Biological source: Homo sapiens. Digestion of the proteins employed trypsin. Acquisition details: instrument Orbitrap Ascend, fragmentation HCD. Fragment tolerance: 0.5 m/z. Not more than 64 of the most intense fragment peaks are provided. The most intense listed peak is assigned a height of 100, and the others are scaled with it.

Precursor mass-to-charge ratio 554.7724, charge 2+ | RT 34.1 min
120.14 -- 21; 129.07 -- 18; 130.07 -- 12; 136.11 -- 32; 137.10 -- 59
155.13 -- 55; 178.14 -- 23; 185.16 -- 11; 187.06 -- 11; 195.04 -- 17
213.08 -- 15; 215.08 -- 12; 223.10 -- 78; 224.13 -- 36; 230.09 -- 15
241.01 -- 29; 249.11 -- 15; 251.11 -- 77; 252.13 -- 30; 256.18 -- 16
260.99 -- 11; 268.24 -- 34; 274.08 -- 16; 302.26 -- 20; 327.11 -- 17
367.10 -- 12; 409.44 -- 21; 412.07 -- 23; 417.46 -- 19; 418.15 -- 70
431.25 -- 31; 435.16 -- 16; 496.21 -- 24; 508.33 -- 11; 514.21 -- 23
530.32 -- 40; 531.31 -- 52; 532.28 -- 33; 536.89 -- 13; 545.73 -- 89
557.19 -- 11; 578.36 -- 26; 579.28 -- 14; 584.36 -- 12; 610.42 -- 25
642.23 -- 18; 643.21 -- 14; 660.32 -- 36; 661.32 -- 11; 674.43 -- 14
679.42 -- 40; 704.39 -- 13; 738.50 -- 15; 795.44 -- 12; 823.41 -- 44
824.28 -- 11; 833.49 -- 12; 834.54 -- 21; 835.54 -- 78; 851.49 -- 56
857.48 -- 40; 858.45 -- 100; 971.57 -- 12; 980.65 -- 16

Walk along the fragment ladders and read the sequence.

A neutral mass of 1107.530 Da follows from the precursor at m/z 554.7724 with charge 2+.

The y ladder begins at 19.018 (water plus a proton) and is read from the C-terminus:
y 155.13: +136.11 = a gap that this step does not resolve
y 268.24: +113.11 = L/I
y 431.25: +163.01 = Y
y 578.36: +147.11 = F
y 679.42: +101.06 = T
y 851.49: +172.07 = possibly A + T, or D + G
y 980.65: +129.16 = E
What is left from the last y ion to MH+: 127.89 = K/Q

Sequence with mass gaps: (K/Q)E[gap 172.07]TFYL[gap 136.11]. Mass does not tell L from I, so L stands for either.

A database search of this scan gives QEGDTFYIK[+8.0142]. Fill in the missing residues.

The gap of 172.07 is GD, calculated 172.048.
The gap of 136.11 is K[+8.0142], calculated 136.109.
Peptide mass: 1107.533 Da (calculated).

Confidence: 0.99
Fragment annotation:
  155.13 y1
  268.24 y2
  431.25 y3
  578.36 y4
  679.42 y5
  851.49 y7
  980.65 y8
  531.31 b5
  137.10 y1-H2O
  833.49 y7-H2O
  241.01 b2-NH3
  412.07 b4-H2O
  514.21 b5-NH3
  660.32 b6-H2O
  230.09 a2
  545.73 precursor-H2O++
  120.14 imm(F)
  136.11 imm(Y)